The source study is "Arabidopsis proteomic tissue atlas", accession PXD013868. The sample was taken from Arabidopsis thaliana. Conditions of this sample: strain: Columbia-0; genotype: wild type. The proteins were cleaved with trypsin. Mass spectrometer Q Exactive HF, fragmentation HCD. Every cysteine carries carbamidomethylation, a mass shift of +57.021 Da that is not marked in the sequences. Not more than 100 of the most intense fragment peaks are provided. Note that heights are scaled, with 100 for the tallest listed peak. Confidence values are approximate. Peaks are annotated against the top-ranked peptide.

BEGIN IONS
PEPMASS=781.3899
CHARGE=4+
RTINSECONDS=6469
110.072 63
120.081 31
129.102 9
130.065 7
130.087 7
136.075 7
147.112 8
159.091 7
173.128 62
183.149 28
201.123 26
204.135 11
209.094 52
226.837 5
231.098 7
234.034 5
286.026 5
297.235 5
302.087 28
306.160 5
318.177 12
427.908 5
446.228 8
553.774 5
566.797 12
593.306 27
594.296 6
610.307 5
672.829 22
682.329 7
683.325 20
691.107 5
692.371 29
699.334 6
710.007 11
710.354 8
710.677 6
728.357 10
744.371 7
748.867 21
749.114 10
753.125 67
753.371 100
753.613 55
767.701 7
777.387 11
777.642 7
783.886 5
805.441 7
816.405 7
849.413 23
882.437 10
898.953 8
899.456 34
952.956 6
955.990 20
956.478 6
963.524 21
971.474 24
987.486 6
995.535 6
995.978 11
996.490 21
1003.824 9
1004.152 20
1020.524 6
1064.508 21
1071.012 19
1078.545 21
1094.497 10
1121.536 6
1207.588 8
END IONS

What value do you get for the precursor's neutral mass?
In daltons, 3121.530, from (m/z − 1.00728) × 4.

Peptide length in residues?
The peptide has 28 residues.

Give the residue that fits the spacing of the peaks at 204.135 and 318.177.
The gap equals 114.042 and corresponds to asparagine (N), which has a residue mass of 114.043.

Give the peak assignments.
[(110.072, "H immonium"), (120.081, "F immonium"), (129.102, "y1-18"), (130.087, "y1-17"), (147.112, "y1"), (159.091, "W immonium"), (183.149, "a2"), (204.135, "y2"), (318.177, "y3"), (446.228, "y4"), (566.797, "b10^2"), (593.306, "y5"), (610.307, "b11^2"), (672.829, "y12^2"), (682.329, "b18^3"), (692.371, "y6"), (710.007, "y19^3"), (805.441, "y7"), (882.437, "b8"), (963.524, "y9"), (971.474, "y26^3"), (987.486, "y18-17^2"), (995.535, "b9"), (995.978, "y18^2"), (1003.824, "y27^3"), (1004.152, "y27^3 M+1"), (1064.508, "y19^2"), (1078.545, "y10"), (1207.588, "y11")]

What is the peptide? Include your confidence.
LPGSNNLWLHSMIESVHEDGTIVFQNGK (firm)

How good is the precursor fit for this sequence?
Since the calculated m/z is 781.3896, the error works out to +0.4 ppm.